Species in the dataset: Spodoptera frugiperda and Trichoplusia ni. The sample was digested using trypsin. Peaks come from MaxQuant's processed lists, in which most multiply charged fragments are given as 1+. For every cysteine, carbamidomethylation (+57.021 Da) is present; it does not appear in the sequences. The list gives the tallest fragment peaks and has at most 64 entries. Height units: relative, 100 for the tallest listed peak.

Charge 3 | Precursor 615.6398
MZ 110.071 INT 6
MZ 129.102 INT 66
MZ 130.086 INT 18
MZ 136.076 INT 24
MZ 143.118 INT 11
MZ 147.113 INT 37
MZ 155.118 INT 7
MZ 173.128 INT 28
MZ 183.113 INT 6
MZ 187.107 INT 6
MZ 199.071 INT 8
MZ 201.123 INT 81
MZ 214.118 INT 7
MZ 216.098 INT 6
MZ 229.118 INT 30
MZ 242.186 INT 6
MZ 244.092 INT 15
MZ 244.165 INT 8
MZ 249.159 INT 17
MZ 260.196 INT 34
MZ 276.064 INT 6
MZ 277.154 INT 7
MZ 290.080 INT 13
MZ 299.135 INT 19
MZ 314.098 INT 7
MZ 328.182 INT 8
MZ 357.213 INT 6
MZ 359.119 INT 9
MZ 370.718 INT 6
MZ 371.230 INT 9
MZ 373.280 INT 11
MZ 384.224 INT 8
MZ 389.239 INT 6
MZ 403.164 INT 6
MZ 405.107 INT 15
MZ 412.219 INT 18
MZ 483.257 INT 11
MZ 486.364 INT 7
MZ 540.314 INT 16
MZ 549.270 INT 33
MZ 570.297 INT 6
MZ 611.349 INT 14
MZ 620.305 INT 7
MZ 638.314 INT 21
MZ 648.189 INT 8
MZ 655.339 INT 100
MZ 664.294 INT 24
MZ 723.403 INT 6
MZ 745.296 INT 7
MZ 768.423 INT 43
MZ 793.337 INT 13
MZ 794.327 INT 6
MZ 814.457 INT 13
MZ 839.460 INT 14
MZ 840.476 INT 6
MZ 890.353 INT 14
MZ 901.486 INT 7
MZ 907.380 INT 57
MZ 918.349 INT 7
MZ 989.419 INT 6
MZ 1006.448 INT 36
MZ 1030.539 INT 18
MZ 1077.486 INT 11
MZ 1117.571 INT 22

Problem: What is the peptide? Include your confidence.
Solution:
- DLKPSNIAVNEDCELK (confidence 0.99)

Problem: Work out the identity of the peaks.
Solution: 655.339 is b6, 201.123 is a2, 129.102 is y1-H2O, 907.380 is y7, 768.423 is b7, 147.113 is y1, 1006.448 is y8, 260.196 is y2, 549.270 is y4, 229.118 is b2, 664.294 is y5, 638.314 is b6-NH3, 299.135 is internal PSN, 412.219 is internal PSNI, 130.086 is y1-NH3, 244.092 is internal NE, 405.107 is internal EDC, 839.460 is b8, 890.353 is y7-NH3, 290.080 is internal CE, 793.337 is y6, 483.257 is internal PSNIA, 1077.486 is y9, 371.230 is y3-H2O, 359.119 is internal NED, 214.118 is internal VN, 357.213 is b3, 216.098 is internal NE-CO, 242.186 is y2-H2O, 276.064 is internal DC, 989.419 is y8-NH3, 389.239 is y3, 403.164 is internal CEL

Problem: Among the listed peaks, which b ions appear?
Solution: b2, b3, b6, b7 and b8.